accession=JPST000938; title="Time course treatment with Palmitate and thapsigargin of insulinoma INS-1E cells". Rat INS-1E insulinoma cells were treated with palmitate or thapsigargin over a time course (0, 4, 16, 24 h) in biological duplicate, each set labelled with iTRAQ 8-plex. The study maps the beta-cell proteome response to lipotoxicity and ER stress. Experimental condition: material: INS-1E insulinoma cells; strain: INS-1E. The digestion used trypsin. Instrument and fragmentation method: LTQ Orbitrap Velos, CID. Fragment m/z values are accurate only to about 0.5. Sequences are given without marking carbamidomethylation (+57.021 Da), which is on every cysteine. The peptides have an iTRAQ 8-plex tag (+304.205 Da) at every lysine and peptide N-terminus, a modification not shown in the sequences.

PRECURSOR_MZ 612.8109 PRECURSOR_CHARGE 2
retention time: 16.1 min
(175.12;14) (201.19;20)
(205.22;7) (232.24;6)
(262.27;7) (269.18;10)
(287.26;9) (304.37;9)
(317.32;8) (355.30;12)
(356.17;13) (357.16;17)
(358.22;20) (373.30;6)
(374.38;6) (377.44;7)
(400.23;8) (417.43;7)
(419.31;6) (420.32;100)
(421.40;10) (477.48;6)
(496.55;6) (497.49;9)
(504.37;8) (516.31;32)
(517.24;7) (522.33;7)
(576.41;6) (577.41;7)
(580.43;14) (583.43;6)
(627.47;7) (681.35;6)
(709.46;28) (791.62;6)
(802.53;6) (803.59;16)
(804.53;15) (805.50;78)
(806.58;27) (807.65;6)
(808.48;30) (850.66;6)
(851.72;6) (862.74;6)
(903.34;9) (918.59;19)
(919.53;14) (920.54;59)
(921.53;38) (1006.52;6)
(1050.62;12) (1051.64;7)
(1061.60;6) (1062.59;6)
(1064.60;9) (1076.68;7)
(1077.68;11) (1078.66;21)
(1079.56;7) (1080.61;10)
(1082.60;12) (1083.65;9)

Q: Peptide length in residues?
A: Its length is 7 residues.

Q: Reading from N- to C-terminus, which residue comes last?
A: It is arginine (R).

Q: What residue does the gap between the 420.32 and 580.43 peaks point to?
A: It works out to 160.11, which fits cysteine (C) with carbamidomethylation (residue mass 160.03).

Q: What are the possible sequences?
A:
1. DCEVIER (0.99)

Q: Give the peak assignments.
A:
175.12 y1 +R
304.37 y2 +E
417.43 y3 +I
516.31 y4 +V
805.50 y6 +CE
420.32 b1 +D
580.43 b2 +C
709.46 b3 +E
808.48 b4 +V
1050.62 b6 +IE
287.26 y2-NH3
400.23 y3-NH3
627.47 y5-H2O
681.35 a3
421.40 b1 13C
517.24 y4 13C
806.58 y6 13C
1051.64 b6 13C

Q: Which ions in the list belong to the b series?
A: b1, b2, b3, b4 and b6.

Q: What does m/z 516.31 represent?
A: The signal at m/z 516.31 is annotated y4: the last 4 residues (VIER), charge 1+.

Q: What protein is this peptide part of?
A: Dynamin-1-like protein (Dnm1l, O35303, Rattus norvegicus), residues 662 to 668.

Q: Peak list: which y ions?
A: y1, y2, y3, y4 and y6.